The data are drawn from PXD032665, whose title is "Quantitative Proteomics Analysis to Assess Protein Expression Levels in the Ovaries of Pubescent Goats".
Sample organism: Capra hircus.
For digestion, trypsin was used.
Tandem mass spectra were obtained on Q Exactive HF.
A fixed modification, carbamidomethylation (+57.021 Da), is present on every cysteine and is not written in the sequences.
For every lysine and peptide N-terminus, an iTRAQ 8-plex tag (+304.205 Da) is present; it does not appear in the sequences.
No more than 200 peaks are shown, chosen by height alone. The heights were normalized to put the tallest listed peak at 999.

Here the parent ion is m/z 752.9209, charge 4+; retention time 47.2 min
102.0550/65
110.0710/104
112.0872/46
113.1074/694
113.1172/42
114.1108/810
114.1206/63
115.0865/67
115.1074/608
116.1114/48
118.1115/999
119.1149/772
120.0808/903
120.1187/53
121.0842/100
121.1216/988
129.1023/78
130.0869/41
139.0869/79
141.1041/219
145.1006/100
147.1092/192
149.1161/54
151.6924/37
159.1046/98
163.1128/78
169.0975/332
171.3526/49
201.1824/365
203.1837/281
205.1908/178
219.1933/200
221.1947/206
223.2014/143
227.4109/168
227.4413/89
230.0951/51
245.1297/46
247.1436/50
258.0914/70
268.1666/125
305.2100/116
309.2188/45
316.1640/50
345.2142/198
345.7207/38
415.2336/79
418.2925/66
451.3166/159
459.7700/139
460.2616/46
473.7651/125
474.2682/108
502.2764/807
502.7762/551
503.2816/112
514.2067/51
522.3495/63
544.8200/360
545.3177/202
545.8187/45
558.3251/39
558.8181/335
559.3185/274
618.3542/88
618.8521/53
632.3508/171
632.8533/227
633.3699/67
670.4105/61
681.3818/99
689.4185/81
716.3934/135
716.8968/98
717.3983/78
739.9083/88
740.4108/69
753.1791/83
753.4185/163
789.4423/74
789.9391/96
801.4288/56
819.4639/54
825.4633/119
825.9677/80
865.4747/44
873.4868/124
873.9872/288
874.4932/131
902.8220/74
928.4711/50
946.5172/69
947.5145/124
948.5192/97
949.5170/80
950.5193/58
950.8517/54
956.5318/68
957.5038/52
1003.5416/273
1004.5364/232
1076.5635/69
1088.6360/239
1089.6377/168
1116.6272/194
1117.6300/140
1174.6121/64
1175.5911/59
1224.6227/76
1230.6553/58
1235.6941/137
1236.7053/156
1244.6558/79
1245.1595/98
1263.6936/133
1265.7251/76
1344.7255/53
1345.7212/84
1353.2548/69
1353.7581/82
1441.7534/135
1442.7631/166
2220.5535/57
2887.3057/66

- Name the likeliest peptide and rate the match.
  LRDQEGIFPAVFVRPCPAEAK (0.99)

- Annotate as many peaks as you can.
  451.3166 y1 | 522.3495 y2 | 1076.5635 y7 | 739.9083 y10²⁺ | 789.4423 y11²⁺ | 873.4868 y13²⁺ | 418.2925 b1 | 689.4185 b3 | 345.2142 b3²⁺ | 946.5172 b5 | 473.7651 b5²⁺ | 1003.5416 b6 | 502.2764 b6²⁺ | 1116.6272 b7 | 558.8181 b7²⁺ | 1263.6936 b8 | 632.3508 b8²⁺ | 716.3934 b10²⁺ | 1088.6360 a7 | 1235.6941 a8 | 268.1666 int(PAV) | 316.1640 int(FPA) | 415.2336 int(GIFP) | 102.0550 imm. E | 112.0872 imm. R-NH3 | 305.2100 whole tag | 113.1074 reporter | 113.1172 reporter | 114.1108 reporter | 114.1206 reporter | 115.1074 reporter | 116.1114 reporter | 118.1115 reporter | 119.1149 reporter | 120.1187 reporter | 121.1216 reporter | 474.2682 b5²⁺ isotope | 502.7762 b6²⁺ isotope | 503.2816 b6²⁺ 2nd isotope | 559.3185 b7²⁺ isotope | 632.8533 b8²⁺ isotope | 716.8968 b10²⁺ isotope | 717.3983 b10²⁺ 2nd isotope | 740.4108 y10²⁺ isotope | 789.9391 y11²⁺ isotope | 1004.5364 b6 isotope | 1089.6377 a7 isotope | 1117.6300 b7 isotope | 1236.7053 a8 isotope